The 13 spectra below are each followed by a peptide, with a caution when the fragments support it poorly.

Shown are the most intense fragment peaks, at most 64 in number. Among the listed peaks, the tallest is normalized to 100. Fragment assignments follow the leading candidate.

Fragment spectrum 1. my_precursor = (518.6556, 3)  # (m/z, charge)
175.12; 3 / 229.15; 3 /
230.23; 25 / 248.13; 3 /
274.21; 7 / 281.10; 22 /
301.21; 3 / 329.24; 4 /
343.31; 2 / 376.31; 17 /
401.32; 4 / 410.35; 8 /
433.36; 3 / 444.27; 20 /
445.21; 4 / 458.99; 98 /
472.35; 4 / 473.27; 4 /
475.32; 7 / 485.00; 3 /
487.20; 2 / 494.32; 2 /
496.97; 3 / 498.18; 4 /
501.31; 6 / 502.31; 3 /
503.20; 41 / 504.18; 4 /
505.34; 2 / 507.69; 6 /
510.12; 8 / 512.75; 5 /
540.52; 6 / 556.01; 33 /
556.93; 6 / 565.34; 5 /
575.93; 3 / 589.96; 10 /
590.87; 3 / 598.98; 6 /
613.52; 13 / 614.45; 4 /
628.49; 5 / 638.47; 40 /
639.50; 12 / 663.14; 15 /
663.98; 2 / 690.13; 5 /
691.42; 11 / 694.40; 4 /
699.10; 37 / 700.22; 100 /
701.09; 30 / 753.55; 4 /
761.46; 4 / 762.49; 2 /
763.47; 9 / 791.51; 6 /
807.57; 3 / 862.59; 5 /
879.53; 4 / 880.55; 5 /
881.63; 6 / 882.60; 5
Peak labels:
376.31  y1 +K[+229.1629]
475.32  y2 +V
638.47  y3 +Y
753.55  y4 +D
556.01  y5^2+ +K[+229.1629]
613.52  y6^2+ +D
329.24  b1 +[+229.1629]-V
444.27  b2 +D
458.99  b4^2+ +K[+229.1629]D
589.96  b6^2+ +YV
301.21  a1
445.21  b2 M+1
639.50  y3 M+1
Match: [+229.1629]-VDK[+229.1629]DYVK[+229.1629]
Confidence: 0.99
Runners-up: -
Order not fixed by the main ion series: none

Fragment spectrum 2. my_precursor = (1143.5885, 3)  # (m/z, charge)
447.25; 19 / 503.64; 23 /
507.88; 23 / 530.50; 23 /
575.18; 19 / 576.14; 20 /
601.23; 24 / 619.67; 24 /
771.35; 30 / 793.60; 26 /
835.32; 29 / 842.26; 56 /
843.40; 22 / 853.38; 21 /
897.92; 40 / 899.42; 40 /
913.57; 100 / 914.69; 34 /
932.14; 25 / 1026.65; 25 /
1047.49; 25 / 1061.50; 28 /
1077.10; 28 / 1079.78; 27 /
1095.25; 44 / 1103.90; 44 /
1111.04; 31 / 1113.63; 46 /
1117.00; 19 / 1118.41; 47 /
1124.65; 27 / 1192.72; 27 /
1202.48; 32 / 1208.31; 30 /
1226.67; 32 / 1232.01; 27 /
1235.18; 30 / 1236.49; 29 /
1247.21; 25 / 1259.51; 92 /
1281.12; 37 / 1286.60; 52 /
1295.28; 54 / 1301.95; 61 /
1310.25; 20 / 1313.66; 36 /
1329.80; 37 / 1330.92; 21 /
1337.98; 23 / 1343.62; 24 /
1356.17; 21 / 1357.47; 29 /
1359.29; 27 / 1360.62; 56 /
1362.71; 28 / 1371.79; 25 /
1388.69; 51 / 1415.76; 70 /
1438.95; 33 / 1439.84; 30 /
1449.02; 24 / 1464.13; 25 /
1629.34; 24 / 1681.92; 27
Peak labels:
601.23  y5
771.35  y7 +GL
842.26  y8 +A
913.57  y9 +A
1026.65  y10 +I
575.18  b3 +[+229.1629]-ESE
1113.63  b8
1226.67  b9 +L
1438.95  b11 +LV
1681.92  b13 +DQ
897.92  b14^2+ +I
1202.48  b19^2+
1329.80  b22^2+ +IAA
843.40  y8 M+1
914.69  y9 M+1
1439.84  b11 M+1
Match: [+229.1629]-ESEPELAQLLVDQIYENAMIAAGLVDDPR
Confidence: 0.90
Runners-up: -
Order not fixed by the main ion series: E1-E3, P4-Q8, L10-V11, D12-Q13, Y15-M19, G23-L24, V25-R29

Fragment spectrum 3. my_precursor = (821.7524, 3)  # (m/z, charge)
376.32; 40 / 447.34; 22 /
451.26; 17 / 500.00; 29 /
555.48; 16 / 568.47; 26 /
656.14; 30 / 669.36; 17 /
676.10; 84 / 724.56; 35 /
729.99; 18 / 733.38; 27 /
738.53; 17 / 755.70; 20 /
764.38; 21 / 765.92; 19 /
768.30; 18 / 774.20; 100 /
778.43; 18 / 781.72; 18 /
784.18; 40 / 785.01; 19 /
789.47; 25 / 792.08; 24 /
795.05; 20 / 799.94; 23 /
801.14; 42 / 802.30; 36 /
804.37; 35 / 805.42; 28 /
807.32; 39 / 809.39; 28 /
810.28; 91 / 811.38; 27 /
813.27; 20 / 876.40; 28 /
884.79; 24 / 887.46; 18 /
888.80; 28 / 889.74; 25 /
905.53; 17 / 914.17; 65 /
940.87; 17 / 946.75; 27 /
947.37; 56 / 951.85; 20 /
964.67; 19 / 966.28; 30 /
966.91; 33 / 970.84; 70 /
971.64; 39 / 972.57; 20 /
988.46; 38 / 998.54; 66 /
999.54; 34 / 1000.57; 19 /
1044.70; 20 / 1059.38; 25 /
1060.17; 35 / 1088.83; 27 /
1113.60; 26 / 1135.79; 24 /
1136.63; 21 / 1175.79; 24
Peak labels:
451.26  y3 +YLR
669.36  y5 +FA
998.54  y8 +PTM
1113.60  y9 +D
738.53  y12^2+ +FNT
555.48  b3 +[+229.1629]-LLV
988.46  b6 +SC[+57.0215]W
676.10  b9^2+ +FNT
733.38  b10^2+ +D
781.72  b11^2+ +P
1088.83  b16^2+
724.56  b10-H2O^2+
999.54  y8 M+1
Match: [+229.1629]-LLVSC[+57.0215]WFNTDPTMFAYLR
Confidence: 0.99
Runners-up: -
Order not fixed by the main ion series: L1-V3, S4-W6, F7-T9, T12-M13, F14-A15, L17-R18

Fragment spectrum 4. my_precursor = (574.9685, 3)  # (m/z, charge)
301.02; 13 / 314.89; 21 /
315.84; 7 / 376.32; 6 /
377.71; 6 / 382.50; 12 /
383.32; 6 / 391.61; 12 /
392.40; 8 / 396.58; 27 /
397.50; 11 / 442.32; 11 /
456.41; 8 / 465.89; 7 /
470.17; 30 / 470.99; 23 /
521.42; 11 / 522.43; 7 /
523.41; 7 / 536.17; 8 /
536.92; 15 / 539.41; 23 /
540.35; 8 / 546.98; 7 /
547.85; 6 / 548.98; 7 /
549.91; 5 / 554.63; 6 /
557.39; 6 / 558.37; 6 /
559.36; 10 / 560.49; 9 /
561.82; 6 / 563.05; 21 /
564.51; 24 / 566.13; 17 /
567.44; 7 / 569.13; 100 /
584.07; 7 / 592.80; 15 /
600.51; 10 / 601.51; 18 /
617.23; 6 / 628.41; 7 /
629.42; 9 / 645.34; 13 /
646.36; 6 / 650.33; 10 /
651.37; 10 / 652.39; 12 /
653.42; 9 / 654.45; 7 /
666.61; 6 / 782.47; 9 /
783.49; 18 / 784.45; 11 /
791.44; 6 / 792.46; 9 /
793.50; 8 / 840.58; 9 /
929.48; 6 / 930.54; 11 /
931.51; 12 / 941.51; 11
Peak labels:
539.41  y5
840.58  y7 +WD
941.51  y8 +T
645.34  b4
782.47  b5 +H
442.32  b6^2+ +T
592.80  b8^2+ +WD
521.42  y5-H2O
628.41  b4-NH3
569.13  precursor-H2O^3+
540.35  y5 M+1
646.36  b4 M+1
Match: [+229.1629]-MGNLHTWDGPLPR
Confidence: 0.95
Runners-up: -
Order not fixed by the main ion series: M1-L4, W7-D8, G9-R13

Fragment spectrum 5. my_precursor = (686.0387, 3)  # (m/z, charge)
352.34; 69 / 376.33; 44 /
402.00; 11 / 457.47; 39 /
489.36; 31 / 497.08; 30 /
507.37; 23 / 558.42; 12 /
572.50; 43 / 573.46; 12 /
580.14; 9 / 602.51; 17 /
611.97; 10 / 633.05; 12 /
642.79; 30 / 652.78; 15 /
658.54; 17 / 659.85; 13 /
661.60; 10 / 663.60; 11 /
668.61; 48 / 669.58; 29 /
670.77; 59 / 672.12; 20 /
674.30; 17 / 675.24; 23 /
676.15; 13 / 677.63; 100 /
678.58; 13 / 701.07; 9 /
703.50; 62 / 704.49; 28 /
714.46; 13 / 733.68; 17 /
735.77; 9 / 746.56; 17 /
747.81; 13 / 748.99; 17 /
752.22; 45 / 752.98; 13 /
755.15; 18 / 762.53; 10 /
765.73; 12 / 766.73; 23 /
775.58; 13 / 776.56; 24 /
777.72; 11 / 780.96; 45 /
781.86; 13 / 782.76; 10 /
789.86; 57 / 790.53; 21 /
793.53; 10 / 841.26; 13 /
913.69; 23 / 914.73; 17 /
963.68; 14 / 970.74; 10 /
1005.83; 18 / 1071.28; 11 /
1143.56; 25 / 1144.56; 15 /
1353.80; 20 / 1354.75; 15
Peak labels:
376.33  y1 +K[+229.1629]
507.37  y2 +M
703.50  y4 +PV
352.34  y4^2+
913.69  y6 +PI
457.47  y6^2+
580.14  y9^2+ +TGS
1143.56  b8
572.50  b8^2+
1353.80  b10 +PI
677.63  b10^2+
775.58  b12^2+ +PV
841.26  b13^2+ +M
489.36  y2-H2O
611.97  b9-H2O^2+
668.61  b10-H2O^2+
704.49  y4 M+1
914.73  y6 M+1
1144.56  b8 M+1
1354.75  b10 M+1
Match: [+229.1629]-YTFC[+57.0215]PTGSPIPVMK[+229.1629]
Confidence: 0.90
Runners-up: -
Order not fixed by the main ion series: Y1-P5, T6-S8, P9-I10, P11-V12

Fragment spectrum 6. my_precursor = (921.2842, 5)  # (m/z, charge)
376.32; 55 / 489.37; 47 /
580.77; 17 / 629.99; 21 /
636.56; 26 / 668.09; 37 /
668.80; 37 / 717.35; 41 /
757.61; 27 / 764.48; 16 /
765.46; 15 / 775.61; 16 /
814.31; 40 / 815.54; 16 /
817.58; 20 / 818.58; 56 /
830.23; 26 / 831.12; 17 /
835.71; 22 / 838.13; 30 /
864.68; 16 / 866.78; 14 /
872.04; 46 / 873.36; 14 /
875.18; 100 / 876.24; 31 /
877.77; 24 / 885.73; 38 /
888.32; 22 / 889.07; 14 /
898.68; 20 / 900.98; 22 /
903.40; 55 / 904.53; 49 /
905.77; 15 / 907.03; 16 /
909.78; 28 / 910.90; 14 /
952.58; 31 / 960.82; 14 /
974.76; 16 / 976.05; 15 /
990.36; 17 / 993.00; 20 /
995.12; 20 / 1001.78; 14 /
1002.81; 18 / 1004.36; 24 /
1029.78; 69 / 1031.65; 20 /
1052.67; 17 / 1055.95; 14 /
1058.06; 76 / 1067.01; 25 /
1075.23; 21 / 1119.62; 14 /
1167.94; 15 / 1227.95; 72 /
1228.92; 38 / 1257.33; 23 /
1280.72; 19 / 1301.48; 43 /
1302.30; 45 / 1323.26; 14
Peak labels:
376.32  y1 +K[+229.1629]
489.37  y2 +L
636.56  y3 +F
764.48  y4 +Q
835.71  y5 +A
1001.78  y15^2+
1075.23  y16^2+ +F
952.58  y24^3+
814.31  b5
1227.95  b21^2+
875.18  y13^2+ or b13^2+
1301.48  b22^2+ or y33^3+
Match: [+229.1629]-NPFLITDEVVDYISGGGFSNVFPRPPYQEEAVAQFLK[+229.1629]
Confidence: 0.90
Runners-up: -
Order not fixed by the main ion series: N1-I5, T6-I13, S14-V21, P23-V32

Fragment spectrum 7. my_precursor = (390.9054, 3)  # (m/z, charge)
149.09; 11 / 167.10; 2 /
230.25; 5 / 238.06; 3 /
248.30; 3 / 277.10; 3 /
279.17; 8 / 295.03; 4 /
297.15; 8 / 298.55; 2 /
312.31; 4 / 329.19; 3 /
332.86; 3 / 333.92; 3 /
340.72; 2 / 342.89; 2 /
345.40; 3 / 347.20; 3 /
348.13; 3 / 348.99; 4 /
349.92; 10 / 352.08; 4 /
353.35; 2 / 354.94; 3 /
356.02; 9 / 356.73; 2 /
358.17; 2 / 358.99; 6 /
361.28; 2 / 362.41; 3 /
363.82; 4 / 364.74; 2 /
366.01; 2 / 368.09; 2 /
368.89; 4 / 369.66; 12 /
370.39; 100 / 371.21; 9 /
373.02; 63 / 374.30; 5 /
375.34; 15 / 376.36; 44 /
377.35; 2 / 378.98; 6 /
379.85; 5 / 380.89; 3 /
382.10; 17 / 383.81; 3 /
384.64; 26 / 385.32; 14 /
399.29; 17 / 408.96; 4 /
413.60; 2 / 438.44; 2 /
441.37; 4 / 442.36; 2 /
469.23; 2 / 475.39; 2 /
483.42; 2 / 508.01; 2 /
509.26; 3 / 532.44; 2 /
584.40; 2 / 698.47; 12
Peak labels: no ion series assigned
Match: no reliable match

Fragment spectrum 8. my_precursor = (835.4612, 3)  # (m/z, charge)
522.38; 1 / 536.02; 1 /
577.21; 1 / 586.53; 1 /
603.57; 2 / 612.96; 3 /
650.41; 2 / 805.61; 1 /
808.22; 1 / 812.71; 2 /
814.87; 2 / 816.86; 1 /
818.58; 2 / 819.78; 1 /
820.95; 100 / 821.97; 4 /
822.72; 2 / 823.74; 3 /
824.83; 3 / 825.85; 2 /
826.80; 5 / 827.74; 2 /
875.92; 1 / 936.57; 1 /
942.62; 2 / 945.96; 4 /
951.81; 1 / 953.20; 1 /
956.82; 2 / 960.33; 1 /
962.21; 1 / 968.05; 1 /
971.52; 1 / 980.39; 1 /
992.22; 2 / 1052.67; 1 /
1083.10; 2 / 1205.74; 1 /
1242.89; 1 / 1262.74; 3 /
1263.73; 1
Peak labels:
1262.74  y11
942.62  b16^2+
612.96  b10-H2O^2+
1083.10  b19-H2O^2+
1263.73  y11 M+1
Match: [+229.1629]-VSINTVNLTAGPQVMEVTVFR
Confidence: 0.60
Runners-up: other, probability 0.40

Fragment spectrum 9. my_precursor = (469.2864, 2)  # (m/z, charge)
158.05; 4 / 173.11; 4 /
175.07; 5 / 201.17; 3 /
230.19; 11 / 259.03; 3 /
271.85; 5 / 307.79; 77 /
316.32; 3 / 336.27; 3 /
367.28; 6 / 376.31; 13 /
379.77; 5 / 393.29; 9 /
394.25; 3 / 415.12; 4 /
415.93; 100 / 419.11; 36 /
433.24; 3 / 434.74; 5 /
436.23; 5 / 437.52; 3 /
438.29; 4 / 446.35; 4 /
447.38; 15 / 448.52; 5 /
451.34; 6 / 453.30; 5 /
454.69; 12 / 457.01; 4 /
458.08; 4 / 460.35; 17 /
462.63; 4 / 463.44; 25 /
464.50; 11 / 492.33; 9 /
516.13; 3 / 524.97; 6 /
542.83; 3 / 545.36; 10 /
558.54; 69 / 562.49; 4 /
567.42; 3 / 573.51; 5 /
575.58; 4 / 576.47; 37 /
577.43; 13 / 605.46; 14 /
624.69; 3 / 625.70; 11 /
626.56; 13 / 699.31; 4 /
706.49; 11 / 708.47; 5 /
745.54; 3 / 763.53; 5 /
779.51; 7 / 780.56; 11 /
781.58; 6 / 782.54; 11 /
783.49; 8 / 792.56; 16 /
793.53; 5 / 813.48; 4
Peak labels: no ion series assigned
Match: unidentified

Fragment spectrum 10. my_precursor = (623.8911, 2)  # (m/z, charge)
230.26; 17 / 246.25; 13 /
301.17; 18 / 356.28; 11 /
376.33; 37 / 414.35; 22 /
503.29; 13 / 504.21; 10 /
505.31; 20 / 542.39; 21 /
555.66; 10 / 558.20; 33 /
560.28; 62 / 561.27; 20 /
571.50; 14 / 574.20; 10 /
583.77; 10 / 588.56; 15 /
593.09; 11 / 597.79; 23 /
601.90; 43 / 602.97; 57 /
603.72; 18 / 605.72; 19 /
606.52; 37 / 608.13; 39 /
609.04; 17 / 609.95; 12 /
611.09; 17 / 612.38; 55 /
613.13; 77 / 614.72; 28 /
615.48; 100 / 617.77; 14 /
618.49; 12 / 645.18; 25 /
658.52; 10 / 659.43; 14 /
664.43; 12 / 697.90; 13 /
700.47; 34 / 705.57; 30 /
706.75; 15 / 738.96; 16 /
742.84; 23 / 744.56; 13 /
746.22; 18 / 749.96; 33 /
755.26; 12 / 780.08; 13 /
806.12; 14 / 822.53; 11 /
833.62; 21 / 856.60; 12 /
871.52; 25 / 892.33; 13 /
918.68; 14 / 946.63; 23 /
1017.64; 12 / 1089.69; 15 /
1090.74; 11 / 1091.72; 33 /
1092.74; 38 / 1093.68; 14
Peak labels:
376.33  y1 +K[+229.1629]
505.31  y2 +E
618.49  y3 +I
705.57  y4 +S
833.62  y5 +Q
946.63  y6 +L
301.17  b1 +[+229.1629]-A
414.35  b2 +L
542.39  b3 +Q
871.52  b6 +SIE
612.38  b4-NH3
706.75  y4 M+1
Match: [+229.1629]-ALQSIEK[+229.1629]
Confidence: 0.90
Runners-up: -
Order not fixed by the main ion series: none

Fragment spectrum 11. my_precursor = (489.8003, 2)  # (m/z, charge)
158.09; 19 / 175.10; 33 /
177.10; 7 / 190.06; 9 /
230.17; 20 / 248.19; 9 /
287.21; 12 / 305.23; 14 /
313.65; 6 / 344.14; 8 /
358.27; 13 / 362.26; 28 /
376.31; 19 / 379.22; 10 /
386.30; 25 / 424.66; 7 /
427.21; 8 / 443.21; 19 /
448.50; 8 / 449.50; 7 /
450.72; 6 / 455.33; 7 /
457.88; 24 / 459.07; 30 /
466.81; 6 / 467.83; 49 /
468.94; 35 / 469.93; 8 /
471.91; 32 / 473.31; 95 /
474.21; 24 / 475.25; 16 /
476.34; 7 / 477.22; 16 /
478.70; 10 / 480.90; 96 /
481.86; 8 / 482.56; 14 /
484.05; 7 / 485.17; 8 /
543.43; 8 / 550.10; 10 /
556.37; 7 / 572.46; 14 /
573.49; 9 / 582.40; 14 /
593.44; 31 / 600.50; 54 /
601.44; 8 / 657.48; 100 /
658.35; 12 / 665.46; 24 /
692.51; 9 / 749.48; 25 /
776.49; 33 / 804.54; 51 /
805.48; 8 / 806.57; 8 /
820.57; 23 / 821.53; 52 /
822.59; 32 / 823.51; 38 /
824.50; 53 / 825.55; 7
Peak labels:
175.10  y1 +R
379.22  y3 +GF
593.44  y5 +TL
692.51  y6 +V
287.21  b1 +[+229.1629]-G
386.30  b2 +V
600.50  b4 +TL
657.48  b5 +G
804.54  b6 +F
305.23  y2-NH3
362.26  y3-NH3
582.40  b4-H2O
358.27  a2
572.46  a4
480.90  precursor-H2O^2+
601.44  b4 M+1
658.35  b5 M+1
805.48  b6 M+1
Match: [+229.1629]-GVTLGFR
Confidence: 0.50
Runners-up: other, probability 0.50

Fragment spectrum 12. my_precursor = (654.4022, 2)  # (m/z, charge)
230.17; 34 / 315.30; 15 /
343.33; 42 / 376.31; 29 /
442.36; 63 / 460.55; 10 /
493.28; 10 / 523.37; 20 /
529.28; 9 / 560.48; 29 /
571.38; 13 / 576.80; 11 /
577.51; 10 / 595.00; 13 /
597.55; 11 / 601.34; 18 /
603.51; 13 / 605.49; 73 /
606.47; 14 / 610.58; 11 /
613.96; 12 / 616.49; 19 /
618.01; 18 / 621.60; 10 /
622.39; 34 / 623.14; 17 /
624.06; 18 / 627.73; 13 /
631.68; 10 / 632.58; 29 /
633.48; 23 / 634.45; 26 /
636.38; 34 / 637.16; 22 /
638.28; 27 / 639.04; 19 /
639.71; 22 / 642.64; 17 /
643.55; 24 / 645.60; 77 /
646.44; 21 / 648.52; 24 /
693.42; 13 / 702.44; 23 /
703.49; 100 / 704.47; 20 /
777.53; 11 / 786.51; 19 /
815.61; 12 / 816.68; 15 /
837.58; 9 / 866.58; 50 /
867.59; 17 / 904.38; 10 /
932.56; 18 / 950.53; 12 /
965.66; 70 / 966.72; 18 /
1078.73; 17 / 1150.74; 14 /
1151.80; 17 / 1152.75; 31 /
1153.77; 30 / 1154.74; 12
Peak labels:
376.31  y1 +K[+229.1629]
606.47  y3 +TE
703.49  y4 +P
866.58  y5 +Y
965.66  y6 +V
343.33  b1 +[+229.1629]-I
442.36  b2 +V
605.49  b3 +Y
702.44  b4 +P
932.56  b6 +TE
315.30  a1
577.51  a3
645.60  precursor-H2O^2+
704.47  y4 M+1
867.59  y5 M+1
966.72  y6 M+1
Match: [+229.1629]-IVYPTEK[+229.1629]
Confidence: 0.65
Runners-up: other, probability 0.35

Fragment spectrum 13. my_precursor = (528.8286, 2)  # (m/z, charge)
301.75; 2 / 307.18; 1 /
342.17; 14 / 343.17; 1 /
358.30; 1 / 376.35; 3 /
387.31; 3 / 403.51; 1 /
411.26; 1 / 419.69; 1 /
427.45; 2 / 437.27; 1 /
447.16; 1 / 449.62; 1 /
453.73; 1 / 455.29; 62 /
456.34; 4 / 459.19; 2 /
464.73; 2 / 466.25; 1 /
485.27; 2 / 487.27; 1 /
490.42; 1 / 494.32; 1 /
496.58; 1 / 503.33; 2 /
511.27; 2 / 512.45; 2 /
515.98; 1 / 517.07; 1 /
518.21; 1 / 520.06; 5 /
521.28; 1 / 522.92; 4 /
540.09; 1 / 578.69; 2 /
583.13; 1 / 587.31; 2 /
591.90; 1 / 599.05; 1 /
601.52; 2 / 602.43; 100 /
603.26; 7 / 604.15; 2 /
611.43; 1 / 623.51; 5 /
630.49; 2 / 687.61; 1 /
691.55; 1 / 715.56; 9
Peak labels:
376.35  y1 +K[+229.1629]
602.43  y3 +PE
715.56  y4 +I
342.17  b3 +[+42.0106]-SLV
455.29  b4 +I
520.06  precursor-H2O^2+
456.34  b4 M+1
603.26  y3 M+1
Match: [+42.0106]-SLVIPEK[+229.1629]
Confidence: 0.55
Runners-up: other, probability 0.45

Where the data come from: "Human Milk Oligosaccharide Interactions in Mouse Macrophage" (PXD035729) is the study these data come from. Taxon: Mus musculus. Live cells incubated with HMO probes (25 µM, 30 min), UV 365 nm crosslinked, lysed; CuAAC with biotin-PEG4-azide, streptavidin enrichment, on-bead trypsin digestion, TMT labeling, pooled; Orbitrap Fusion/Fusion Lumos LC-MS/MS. Sample conditions: strain: RAW 264.7; material: macrophage cells; extract: streptavidin enrichment of probe-crosslinked proteins. Digestion was done with trypsin. Fragmentation was done with CID. Fragment tolerance: 0.5 m/z.